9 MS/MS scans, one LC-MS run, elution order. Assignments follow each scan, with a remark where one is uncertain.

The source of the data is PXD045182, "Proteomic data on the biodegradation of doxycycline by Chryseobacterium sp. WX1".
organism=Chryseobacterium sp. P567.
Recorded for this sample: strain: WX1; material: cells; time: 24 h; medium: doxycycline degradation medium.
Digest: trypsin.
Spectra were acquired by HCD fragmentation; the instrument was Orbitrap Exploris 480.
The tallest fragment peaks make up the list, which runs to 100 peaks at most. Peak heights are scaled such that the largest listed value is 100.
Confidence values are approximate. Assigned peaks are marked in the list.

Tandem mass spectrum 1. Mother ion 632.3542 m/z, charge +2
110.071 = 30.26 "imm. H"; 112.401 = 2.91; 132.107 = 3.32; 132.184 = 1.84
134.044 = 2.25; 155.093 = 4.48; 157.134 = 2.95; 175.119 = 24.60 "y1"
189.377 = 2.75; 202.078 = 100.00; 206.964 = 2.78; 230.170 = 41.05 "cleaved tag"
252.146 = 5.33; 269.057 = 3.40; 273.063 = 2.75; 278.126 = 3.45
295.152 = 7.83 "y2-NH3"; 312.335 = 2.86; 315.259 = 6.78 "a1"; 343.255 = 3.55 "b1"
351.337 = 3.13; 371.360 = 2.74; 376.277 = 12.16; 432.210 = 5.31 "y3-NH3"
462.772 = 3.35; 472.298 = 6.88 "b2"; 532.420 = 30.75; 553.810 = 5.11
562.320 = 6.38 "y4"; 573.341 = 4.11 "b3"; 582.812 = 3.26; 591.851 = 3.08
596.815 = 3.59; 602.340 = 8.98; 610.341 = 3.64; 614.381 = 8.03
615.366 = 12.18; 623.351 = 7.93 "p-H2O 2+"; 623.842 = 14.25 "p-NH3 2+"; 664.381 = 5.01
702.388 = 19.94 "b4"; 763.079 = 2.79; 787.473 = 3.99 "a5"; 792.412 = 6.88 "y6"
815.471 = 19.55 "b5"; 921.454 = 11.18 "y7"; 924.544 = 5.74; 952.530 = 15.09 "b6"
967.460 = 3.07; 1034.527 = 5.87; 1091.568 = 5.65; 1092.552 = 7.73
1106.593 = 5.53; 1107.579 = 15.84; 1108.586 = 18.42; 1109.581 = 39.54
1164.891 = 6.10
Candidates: {"(+229.16)-LETELHHR": "almost certain"}
Error: +0.3 ppm; Backbone bonds with an ion: 7 of 7; Source protein: Chaperone protein ClpB (clpB, A0AAJ1R5T1); Residues: 558-565

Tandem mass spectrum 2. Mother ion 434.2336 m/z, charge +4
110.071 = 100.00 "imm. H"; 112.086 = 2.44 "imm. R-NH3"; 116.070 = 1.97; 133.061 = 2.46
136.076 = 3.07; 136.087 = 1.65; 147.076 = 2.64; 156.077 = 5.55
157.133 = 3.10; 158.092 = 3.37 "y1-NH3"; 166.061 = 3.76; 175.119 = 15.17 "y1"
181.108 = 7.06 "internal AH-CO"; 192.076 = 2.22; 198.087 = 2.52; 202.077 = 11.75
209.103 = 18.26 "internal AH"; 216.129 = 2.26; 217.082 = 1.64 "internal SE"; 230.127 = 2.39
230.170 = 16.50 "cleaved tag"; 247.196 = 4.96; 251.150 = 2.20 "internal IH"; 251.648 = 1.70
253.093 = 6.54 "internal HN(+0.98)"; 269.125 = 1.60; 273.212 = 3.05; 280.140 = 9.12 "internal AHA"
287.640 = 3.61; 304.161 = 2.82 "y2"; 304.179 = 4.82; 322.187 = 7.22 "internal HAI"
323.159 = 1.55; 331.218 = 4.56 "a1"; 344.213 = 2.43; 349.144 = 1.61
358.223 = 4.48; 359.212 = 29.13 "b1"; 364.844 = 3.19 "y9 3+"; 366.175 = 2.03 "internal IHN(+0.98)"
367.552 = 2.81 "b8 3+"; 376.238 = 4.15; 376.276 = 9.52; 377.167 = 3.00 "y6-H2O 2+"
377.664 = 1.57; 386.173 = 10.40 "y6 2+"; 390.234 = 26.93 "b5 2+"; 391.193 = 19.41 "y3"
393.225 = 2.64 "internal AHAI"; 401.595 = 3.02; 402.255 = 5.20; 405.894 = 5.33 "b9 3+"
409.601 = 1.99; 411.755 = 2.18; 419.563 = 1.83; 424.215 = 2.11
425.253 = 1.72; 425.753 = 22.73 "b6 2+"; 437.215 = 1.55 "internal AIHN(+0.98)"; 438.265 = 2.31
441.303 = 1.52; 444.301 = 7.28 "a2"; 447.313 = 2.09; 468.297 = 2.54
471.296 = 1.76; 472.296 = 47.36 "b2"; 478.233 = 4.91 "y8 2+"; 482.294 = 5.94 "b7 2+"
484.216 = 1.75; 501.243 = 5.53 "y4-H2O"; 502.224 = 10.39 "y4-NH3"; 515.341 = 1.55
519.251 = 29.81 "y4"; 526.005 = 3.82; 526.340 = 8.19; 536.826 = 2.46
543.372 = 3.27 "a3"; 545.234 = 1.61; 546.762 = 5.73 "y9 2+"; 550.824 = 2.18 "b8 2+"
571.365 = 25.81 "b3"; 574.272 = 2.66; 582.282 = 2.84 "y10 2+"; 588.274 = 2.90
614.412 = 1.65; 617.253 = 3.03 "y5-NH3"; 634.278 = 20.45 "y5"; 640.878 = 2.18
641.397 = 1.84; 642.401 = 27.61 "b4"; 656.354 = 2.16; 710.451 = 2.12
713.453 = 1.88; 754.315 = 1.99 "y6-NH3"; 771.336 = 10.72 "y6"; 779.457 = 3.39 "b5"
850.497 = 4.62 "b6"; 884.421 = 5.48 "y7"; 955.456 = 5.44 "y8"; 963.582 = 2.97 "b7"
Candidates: {"(+229.16)-ELVAHAIHN(+0.98)QSER": "almost certain"}
Error: -0.4 ppm; Backbone bonds with an ion: 12 of 12

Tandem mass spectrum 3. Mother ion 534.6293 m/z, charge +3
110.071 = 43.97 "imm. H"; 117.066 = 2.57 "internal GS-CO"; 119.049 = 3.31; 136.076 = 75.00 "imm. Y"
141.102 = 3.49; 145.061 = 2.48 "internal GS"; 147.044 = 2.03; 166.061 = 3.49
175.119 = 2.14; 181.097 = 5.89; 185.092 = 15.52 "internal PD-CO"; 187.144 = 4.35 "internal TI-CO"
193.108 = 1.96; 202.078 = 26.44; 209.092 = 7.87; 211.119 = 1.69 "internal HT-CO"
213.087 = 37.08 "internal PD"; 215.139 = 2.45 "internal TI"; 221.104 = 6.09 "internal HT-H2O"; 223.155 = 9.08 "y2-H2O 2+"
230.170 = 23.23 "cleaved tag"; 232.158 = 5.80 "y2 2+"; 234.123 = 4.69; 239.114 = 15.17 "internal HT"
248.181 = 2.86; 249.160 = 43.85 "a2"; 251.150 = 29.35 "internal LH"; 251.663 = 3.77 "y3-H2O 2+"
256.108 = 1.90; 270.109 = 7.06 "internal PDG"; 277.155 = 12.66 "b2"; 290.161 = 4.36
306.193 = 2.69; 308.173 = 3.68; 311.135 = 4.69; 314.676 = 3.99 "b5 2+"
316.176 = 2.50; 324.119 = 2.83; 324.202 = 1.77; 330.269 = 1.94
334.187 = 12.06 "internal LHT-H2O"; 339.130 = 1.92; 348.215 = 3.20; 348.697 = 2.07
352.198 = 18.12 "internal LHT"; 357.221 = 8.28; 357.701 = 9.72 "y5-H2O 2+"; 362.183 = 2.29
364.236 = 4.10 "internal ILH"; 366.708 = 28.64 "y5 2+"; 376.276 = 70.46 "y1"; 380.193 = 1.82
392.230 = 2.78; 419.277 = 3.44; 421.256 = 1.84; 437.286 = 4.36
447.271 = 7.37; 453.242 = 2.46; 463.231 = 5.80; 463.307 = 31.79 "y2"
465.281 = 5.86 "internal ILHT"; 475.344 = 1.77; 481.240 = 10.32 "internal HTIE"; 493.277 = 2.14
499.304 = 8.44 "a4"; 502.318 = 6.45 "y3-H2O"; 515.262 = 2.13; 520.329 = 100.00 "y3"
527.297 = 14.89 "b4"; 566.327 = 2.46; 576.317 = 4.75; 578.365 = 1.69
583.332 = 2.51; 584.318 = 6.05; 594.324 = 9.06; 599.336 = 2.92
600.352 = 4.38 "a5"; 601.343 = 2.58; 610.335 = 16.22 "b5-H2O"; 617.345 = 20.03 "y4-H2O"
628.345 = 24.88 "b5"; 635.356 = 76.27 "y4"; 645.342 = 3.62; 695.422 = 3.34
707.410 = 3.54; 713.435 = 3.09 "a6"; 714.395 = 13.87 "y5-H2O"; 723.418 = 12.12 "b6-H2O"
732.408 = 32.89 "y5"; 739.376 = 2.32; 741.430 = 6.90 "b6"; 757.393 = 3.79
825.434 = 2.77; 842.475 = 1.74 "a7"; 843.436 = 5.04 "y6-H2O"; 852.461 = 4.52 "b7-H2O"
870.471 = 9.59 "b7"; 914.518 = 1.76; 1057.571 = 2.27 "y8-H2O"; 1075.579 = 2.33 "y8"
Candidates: {"YILHTIEPDGSK(+229.16)": "almost certain"}
Error: -0.2 ppm; Backbone bonds with an ion: 9 of 11

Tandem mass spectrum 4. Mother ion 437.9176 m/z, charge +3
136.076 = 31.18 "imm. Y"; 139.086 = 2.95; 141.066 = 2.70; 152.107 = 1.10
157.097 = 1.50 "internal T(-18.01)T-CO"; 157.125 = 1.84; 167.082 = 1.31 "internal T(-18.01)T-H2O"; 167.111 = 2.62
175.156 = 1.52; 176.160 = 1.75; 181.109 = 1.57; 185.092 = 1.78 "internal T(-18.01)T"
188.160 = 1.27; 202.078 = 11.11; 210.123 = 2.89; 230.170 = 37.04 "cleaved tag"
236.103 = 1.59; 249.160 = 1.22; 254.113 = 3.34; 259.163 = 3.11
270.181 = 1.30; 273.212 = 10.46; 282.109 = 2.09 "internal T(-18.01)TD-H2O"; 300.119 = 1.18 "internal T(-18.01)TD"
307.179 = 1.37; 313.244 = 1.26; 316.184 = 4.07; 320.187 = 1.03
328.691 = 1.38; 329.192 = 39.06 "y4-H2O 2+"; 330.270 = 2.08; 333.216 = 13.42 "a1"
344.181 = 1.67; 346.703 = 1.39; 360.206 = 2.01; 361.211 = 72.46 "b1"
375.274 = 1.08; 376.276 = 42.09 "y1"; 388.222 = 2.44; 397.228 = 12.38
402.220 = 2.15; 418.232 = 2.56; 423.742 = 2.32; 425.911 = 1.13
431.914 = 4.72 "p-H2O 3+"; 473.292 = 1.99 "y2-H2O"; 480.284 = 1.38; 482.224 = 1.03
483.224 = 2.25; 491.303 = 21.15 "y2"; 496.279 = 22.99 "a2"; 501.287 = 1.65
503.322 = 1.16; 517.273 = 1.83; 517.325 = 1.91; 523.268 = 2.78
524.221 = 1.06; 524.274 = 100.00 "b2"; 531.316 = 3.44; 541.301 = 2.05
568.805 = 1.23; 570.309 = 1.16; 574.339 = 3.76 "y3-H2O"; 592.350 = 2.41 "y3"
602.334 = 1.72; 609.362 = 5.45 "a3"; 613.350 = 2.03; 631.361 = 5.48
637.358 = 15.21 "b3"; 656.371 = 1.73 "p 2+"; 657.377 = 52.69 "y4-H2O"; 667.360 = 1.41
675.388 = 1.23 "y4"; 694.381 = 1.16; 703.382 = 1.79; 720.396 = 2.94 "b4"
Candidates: {"(+229.16)-MYLT(-18.01)TDK(+229.16)": "highly likely", "(+229.16)-MYLTT(-18.01)DK(+229.16)": "less likely"}
Error: -0.0 ppm; Backbone bonds with an ion: 6 of 6; Source protein: Small ribosomal subunit protein uS15 (rpsO, A0A4U8VU23); Residues: 1-7

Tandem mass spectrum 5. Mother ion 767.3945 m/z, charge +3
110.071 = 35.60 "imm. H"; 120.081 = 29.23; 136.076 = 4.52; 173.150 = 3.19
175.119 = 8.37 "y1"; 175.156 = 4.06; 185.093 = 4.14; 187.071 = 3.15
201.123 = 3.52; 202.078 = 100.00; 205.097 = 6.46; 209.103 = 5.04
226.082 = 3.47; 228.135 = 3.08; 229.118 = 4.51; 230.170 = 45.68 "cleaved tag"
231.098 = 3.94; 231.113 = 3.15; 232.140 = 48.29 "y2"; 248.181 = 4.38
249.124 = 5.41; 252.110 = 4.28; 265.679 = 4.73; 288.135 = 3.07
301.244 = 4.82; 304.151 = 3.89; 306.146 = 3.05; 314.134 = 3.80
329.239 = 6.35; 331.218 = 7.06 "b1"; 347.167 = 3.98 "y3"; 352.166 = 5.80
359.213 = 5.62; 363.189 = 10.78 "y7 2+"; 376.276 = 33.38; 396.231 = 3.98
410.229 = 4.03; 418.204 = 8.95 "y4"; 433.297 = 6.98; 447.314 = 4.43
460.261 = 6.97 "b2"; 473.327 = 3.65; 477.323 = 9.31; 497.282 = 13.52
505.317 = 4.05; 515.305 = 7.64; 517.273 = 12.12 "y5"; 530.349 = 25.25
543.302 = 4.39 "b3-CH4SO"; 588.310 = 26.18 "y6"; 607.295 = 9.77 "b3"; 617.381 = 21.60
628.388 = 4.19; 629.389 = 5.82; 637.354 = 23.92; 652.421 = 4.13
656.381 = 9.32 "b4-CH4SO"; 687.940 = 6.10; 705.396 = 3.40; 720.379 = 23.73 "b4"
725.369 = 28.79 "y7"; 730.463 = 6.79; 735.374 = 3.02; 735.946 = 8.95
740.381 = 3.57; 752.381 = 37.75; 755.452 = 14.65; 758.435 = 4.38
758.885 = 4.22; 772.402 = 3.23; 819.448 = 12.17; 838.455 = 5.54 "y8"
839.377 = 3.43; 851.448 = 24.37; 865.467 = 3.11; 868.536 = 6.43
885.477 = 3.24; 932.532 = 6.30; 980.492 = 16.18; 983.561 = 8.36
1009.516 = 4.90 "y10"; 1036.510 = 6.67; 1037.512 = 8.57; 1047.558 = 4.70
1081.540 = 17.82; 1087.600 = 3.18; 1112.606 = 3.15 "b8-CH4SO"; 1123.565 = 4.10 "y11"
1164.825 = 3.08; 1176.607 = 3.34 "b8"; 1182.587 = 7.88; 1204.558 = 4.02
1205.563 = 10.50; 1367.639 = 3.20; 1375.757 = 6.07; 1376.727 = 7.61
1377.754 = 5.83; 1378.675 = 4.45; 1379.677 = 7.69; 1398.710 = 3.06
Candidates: {"(+229.16)-TEM(+15.99)ILIDDNGNIHAVADGR isolated at M+1": "highly likely"}
Backbone bonds with an ion: 14 of 18

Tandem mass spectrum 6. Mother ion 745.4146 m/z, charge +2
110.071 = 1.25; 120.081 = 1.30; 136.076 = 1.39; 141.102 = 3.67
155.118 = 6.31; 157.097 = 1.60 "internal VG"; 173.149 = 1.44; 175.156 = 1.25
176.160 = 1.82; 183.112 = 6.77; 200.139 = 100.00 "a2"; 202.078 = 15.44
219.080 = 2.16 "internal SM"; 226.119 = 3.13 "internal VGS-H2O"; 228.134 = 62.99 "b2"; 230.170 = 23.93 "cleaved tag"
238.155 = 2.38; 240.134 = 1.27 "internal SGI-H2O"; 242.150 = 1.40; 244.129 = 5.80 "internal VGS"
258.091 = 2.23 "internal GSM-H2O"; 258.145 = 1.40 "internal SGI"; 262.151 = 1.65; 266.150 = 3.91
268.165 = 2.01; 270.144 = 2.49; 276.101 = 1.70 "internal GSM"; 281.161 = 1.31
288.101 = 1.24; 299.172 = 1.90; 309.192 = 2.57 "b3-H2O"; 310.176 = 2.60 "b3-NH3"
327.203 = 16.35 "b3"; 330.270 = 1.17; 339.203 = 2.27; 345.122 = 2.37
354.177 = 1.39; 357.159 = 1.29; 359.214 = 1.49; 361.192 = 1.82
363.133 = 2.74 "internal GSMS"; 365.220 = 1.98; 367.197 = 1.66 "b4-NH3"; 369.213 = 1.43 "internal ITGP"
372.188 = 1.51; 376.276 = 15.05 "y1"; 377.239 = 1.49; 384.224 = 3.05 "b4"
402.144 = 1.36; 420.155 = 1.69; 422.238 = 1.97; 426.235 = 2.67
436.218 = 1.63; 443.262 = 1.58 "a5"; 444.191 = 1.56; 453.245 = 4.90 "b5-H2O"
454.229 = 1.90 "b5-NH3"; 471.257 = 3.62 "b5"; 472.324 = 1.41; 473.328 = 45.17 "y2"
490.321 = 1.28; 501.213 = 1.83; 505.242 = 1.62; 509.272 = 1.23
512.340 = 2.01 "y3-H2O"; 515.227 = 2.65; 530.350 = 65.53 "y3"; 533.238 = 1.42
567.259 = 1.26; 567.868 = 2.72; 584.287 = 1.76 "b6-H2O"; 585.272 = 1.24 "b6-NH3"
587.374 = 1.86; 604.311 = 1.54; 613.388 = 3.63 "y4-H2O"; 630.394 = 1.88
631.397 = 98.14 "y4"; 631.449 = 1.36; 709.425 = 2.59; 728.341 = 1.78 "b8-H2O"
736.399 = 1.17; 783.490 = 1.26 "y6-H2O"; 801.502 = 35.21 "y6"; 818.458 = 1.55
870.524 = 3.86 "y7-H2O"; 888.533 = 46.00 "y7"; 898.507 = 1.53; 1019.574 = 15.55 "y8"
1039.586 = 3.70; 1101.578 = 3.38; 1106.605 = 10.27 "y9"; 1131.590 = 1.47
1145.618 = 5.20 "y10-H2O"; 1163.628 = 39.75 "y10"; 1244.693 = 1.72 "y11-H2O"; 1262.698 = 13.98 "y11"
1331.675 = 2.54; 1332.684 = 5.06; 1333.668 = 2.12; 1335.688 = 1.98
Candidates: {"NIVGSMSGITGPK(+229.16)": "almost certain"}
Error: -1.8 ppm; Backbone bonds with an ion: 10 of 12; Source protein: Catalase (EU348_13065, A0A411DP06); Residues: 443-455

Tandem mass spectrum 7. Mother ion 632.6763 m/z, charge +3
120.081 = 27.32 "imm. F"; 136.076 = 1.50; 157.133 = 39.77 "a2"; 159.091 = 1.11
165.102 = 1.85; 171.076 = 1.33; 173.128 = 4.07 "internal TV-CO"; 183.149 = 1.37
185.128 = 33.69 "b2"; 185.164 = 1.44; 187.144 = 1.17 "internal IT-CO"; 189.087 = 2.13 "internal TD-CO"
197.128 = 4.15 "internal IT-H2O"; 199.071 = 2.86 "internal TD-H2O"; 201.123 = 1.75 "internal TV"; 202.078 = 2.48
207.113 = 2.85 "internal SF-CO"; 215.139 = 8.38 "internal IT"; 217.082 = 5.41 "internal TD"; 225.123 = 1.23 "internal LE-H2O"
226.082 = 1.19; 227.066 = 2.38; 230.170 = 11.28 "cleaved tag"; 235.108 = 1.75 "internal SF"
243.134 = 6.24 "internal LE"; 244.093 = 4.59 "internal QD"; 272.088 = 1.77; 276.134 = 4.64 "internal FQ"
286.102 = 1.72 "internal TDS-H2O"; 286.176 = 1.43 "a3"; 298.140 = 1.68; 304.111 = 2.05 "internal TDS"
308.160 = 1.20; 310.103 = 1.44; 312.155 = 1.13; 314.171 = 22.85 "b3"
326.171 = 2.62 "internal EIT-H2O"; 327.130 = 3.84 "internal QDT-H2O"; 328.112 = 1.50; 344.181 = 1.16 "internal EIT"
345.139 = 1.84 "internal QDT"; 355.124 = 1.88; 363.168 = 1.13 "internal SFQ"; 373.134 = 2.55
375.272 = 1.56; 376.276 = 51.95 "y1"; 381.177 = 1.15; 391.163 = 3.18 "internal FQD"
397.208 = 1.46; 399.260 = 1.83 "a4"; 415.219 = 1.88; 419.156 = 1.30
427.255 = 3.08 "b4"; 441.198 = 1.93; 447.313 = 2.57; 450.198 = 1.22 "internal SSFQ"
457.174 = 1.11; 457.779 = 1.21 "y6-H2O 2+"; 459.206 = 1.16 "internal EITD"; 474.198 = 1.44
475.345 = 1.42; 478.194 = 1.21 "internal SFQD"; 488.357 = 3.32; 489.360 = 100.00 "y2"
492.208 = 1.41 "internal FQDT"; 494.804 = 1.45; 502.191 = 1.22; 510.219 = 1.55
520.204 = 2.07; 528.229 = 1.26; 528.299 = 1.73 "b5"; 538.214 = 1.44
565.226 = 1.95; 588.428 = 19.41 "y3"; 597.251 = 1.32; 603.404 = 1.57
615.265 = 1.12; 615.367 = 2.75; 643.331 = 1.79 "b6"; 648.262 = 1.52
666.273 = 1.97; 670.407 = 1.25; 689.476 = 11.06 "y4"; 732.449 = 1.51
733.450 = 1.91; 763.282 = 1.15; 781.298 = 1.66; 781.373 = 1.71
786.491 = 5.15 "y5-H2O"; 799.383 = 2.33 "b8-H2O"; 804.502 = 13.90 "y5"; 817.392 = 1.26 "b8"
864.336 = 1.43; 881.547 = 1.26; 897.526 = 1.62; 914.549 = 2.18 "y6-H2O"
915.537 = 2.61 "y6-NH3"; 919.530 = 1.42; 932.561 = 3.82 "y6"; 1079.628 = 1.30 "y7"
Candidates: {"ALEITDSSFQDTVLK(+229.16)": "almost certain"}
Error: -1.1 ppm; Backbone bonds with an ion: 12 of 14; Source protein: Thioredoxin (trxA, A0A1Z3VXB4); Residues: 2-16

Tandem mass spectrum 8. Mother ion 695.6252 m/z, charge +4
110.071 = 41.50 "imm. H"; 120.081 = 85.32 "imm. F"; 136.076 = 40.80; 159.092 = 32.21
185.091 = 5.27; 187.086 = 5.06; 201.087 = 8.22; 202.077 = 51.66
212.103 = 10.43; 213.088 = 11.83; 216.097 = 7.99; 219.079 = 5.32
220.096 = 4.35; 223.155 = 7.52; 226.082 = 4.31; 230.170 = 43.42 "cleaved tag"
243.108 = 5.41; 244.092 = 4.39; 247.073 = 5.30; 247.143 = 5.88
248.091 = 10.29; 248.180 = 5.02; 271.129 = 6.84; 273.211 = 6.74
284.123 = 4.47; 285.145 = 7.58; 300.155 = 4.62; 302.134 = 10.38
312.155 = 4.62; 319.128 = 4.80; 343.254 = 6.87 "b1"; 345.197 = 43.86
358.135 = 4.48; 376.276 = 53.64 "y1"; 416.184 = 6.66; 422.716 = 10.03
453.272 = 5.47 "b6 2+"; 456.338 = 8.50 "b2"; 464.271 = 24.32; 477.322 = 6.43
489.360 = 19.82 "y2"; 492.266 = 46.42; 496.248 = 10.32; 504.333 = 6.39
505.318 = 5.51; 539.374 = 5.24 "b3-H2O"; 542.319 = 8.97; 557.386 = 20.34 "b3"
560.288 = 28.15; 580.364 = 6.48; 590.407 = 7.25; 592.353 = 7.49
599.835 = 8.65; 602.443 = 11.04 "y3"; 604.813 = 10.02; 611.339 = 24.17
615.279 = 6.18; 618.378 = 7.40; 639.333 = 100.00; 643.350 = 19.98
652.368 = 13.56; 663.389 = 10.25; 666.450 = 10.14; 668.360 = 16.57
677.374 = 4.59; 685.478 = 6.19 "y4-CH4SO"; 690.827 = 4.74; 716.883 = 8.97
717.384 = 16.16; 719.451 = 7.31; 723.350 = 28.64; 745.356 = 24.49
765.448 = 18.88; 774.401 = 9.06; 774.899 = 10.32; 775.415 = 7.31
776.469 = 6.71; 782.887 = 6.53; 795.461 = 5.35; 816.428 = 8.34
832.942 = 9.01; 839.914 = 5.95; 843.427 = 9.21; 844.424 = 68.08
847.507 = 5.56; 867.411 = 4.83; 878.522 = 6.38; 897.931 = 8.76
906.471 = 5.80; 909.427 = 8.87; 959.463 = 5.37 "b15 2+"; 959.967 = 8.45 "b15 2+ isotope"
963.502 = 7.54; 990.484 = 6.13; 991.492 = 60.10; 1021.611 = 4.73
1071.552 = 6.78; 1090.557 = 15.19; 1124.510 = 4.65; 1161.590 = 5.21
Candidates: {"(+229.16)-IITHPNFNGNTLDNDIM(+15.99)LIK(+229.16) with a sodium ion in place of a proton (+21.982 Da) (unlocalised)": "about even"}

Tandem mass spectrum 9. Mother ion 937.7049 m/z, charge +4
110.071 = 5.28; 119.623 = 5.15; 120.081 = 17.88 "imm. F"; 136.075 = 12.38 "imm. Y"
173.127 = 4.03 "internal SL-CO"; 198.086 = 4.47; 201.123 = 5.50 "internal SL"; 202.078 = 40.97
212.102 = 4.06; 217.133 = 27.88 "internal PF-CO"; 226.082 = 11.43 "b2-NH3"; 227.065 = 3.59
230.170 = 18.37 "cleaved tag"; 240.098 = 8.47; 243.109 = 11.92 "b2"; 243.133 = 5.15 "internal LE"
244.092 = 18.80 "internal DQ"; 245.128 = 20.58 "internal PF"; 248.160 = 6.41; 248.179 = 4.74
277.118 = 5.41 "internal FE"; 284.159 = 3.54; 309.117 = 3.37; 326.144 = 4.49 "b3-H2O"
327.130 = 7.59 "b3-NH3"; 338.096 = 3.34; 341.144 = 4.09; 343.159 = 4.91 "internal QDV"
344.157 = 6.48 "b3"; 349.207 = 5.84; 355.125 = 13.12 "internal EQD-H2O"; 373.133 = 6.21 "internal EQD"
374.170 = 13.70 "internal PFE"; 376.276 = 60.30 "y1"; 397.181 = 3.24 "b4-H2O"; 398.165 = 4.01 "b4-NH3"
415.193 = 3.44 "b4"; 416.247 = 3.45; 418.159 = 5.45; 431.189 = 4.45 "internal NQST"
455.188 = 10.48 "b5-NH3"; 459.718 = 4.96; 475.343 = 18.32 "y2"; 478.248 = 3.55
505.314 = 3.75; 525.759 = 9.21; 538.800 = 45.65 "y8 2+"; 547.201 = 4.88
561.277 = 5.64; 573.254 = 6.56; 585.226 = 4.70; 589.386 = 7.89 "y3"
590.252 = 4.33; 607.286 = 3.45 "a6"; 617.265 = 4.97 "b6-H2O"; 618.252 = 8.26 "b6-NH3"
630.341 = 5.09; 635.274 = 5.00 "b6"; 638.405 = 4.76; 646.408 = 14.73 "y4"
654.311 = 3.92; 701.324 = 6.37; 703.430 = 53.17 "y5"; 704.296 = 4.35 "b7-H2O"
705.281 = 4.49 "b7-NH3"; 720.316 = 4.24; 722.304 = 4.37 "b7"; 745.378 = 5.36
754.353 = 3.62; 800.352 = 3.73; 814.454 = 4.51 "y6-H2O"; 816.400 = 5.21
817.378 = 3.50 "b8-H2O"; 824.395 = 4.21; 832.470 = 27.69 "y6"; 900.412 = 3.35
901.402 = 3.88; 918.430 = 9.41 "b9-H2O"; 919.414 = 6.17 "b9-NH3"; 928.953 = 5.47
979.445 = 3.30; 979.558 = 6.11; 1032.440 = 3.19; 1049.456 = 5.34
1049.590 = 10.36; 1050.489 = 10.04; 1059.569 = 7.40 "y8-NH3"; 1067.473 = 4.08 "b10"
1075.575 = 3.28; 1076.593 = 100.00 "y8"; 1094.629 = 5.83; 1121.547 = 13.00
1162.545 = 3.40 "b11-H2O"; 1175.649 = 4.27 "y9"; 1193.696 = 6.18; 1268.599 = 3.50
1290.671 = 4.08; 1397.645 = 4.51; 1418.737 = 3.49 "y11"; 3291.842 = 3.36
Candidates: {"QNTAGYSLTMINQSTDQFSLEQDVPFEGGNVK(+229.16)": "almost certain"}
Error: -0.8 ppm; Backbone bonds with an ion: 15 of 31; Source protein: Uncharacterized protein (EU348_16825, A0A411DQW5); Residues: 121-152